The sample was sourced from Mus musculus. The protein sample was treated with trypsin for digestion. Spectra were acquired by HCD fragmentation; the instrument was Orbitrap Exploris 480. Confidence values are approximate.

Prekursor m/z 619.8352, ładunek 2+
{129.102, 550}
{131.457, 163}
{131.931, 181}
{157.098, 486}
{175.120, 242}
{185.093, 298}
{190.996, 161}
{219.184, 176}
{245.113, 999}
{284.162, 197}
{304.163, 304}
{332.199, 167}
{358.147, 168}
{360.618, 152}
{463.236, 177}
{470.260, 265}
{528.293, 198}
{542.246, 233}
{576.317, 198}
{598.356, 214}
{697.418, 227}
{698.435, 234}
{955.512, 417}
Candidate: SPVEEVKPKPE [99%]
Calculated monoisotopic mass: 1237.6554 Da | Cleavages seen: 7 of 10 | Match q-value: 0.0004 | Observed mass: 1237.656 Da | Termini: one end was not made by the enzyme | Order not shown by the fragments: P8-K9, P10-E11
Fragment annotation: 157.10 a2; 185.09 b2; 245.11 y2; 284.16 b3; 470.26 y4; 542.25 b5; 576.32 y10^2; 598.36 y5; 697.42 y6; 955.51 y8